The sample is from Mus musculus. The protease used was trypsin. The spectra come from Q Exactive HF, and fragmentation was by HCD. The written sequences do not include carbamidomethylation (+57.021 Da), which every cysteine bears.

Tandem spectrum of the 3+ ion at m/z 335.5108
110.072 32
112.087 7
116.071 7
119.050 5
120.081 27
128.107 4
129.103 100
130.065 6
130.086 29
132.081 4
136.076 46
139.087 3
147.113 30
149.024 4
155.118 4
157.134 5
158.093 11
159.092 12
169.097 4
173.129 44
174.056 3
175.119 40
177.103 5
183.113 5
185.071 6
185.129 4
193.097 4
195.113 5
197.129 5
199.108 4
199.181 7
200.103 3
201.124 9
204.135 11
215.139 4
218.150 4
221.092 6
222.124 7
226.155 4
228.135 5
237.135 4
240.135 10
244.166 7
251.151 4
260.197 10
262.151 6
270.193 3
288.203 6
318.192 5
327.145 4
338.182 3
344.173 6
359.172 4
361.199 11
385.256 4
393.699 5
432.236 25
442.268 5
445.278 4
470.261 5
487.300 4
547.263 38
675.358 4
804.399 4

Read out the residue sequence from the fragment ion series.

For precursor m/z 335.5108 and charge 3+: neutral mass 1003.511 Da.

Reading the y ions from the C-terminus, with water plus a proton (19.018) as the start:
y1 175.119: +156.101 = R
y2 361.199: +186.080 = W
y3 432.236: +71.037 = A
y4 547.263: +115.027 = D
y5 675.358: +128.095 = K
y6 804.399: +129.041 = E
What remains between the final y ion and the whole peptide (MH+)? 200.12 = possibly L/I + S, or T + V (order not shown)

Sequence with mass gaps: [200.12]EKDAWR.

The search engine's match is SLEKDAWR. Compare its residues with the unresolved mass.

The gap of 200.12 is SL, calculated 200.116.
The peptide's calculated mass is 1003.509 Da.

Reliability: almost certain, 99%
Explained peaks: immonium R-NH3 at 112.09, y1-NH3 at 158.09, immonium W at 159.09, a2 at 173.13, y1 at 175.12, b2-H2O at 183.11, b2 at 201.12, y5++ at 338.18, y2-NH3 at 344.17, y2 at 361.20, y6-H2O++ at 393.70, y3 at 432.24, y4 at 547.26, y5 at 675.36, y6 at 804.40